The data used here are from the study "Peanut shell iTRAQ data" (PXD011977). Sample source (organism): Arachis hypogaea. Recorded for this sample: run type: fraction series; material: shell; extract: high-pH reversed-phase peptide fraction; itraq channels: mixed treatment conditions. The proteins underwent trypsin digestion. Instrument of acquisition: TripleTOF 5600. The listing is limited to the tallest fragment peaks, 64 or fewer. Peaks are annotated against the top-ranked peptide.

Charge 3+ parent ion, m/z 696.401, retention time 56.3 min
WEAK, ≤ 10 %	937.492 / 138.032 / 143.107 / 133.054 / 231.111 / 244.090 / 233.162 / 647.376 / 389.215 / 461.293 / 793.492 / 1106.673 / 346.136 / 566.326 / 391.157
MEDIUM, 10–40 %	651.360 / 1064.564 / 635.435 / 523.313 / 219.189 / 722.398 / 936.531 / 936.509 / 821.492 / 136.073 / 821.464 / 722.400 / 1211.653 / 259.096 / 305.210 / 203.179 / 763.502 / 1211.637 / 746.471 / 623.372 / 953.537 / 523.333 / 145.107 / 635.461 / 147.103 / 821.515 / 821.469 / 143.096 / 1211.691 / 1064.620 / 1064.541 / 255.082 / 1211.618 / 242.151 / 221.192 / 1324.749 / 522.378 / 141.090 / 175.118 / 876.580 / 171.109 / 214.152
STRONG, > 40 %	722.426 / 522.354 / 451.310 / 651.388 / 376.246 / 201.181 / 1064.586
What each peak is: 722.426 (b4) | 522.354 (y2) | 451.310 (y1) | 651.388 (b3) | 376.246 (b1) | 1064.564 (b7) | 635.435 (y3) | 523.313 (b2) | 936.509 (b6) | 821.492 (b5) | 305.210 (whole tag) | 763.502 (y4) | 1211.637 (b8) | 746.471 (y4-17) | 623.372 (a3) | 242.151 (internal-LQ) | 876.580 (y5) | 389.215 (internal-QFL)
Candidate peptides:
1. (itraq8)-AFQAVDQFLQIAK(itraq8): 99%
Chemical formula: C83[13C]14H155N23[15N]2O25; Monoisotopic mass: 2086.2036 Da; Share of listed intensity explained: 47%; Cleavages seen: 12 of 12; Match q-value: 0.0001; Neutral mass: 2086.181 Da